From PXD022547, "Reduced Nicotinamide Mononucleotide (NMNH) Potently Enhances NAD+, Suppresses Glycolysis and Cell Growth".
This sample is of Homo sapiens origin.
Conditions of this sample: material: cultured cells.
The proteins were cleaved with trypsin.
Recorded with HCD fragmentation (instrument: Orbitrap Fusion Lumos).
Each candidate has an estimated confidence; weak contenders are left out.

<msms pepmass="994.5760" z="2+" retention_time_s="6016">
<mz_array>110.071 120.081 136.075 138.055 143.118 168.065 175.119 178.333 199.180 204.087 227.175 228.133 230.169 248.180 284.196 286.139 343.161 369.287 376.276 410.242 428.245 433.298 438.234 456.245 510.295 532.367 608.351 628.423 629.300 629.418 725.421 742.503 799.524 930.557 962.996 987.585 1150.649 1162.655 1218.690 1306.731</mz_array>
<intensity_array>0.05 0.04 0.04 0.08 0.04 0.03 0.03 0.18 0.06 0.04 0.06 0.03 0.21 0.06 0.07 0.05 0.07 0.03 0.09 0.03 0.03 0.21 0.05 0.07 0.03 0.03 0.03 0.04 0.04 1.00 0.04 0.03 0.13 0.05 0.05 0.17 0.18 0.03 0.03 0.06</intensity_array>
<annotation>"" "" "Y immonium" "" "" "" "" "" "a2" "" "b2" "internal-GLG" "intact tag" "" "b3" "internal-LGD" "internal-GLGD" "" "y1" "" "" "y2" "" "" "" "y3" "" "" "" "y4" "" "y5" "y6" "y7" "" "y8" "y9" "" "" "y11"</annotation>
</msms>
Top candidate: ILGLGDLGVYGMGIPVGK(tmt) 99%
Chemical formula: C89[13C]4H155N20[15N]O24S
Monoisotopic mass: 1987.1379 Da
Error: -0.2 ppm
Share of listed intensity explained: 71%
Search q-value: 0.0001
Source protein: NAD-dependent malic enzyme, mitochondrial (ME2, P23368)
Organism: Homo sapiens
Observed mass: 1987.137 Da
Residues the ladder does not order: L4-L7, G8-V9